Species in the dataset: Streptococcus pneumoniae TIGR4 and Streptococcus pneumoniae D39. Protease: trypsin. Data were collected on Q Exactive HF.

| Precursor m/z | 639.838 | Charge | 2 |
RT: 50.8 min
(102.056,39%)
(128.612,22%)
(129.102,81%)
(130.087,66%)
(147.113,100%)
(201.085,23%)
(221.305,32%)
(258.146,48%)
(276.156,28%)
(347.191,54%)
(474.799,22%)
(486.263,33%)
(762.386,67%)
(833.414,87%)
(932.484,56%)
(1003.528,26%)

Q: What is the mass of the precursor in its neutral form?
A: Take the m/z, subtract 1.00728, multiply what remains by 2, and you get 1277.661 Da.

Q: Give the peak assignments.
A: imm E = 102.056, y1-18 = 129.102, y1-17 = 130.087, y1 = 147.113, y2-18 = 258.146, y2 = 276.156, y3 = 347.191, b4 = 486.263, b6 = 762.386, b7 = 833.414, b8 = 932.484, b9 = 1003.528

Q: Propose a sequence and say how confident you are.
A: IRTDFEAVAEK, probability 99%

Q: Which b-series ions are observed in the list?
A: b4, b6, b7, b8 and b9.

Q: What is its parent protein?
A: Serine--tRNA ligase (serS, Q04M63, Streptococcus pneumoniae), residues 7 to 17.

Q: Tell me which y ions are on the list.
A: y1, y2 and y3.